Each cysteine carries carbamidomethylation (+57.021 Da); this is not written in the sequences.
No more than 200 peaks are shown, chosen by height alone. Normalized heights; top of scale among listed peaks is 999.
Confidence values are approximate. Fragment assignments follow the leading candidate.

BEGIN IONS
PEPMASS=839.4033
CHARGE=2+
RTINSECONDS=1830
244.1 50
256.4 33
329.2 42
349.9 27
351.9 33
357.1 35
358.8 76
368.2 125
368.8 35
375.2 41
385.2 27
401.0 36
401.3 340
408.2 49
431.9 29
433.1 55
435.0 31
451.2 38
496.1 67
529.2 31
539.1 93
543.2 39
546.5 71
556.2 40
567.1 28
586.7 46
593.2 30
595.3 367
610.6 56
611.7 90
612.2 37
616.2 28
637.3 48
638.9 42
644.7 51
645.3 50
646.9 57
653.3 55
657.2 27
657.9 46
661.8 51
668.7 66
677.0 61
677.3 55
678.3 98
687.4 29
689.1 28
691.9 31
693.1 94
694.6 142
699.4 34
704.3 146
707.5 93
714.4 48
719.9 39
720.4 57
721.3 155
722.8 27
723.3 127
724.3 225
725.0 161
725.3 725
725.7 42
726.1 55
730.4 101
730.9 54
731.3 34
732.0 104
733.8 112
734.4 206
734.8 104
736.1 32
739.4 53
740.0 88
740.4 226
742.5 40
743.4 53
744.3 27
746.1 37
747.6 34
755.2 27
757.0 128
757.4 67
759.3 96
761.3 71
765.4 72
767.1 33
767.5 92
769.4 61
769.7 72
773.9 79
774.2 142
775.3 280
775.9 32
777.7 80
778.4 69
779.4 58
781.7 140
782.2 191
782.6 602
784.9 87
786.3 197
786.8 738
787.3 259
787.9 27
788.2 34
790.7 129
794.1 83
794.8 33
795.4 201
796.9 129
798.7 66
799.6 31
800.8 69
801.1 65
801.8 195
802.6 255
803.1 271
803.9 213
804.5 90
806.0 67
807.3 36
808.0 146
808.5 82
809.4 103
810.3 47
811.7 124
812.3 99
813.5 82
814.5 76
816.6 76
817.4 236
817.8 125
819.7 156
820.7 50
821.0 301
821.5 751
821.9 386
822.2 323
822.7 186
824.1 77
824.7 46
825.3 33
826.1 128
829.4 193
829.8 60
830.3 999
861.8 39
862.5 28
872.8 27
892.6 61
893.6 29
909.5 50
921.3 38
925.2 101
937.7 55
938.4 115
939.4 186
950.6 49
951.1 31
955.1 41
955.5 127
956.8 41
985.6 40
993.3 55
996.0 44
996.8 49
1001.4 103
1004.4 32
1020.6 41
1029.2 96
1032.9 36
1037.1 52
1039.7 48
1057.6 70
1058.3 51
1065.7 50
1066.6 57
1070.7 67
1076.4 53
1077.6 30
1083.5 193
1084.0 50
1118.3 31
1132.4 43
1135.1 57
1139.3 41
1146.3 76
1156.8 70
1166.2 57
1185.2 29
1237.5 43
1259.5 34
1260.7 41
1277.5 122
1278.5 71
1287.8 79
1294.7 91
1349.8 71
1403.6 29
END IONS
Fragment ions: 401.3 = y3 | 529.2 = y4 | 740.4 = y6 | 955.5 = y8 | 1083.5 = y9 | 368.2 = b3 | 496.1 = b4 | 595.3 = b5 | 723.3 = b6 | 938.4 = b8 | 1277.5 = b11 | 830.3 = parent-H2O^2+ | 1278.5 = b11 isotope
Candidate: [-17.0265]-QQQQVQNTPNQPER (probable)
PTMs: cyclisation to pyroglutamate on the N-terminus
Molecular formula: C68H108N24O26
Calculated monoisotopic mass: 1676.7867 Da
Bond coverage: 7 of 13

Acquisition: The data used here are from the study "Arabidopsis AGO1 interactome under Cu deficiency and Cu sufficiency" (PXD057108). The sample was obtained from Arabidopsis thaliana. Sample conditions: strain: Col-0; material: seedlings; time: 12 days growth; extract: Strep-Tactin affinity purification of TST-AGO1 complexes. Protein digestion was performed with trypsin. Run on Orbitrap Fusion, fragmented with CID. Fragments were measured at unit resolution, so match them within 0.5 m/z.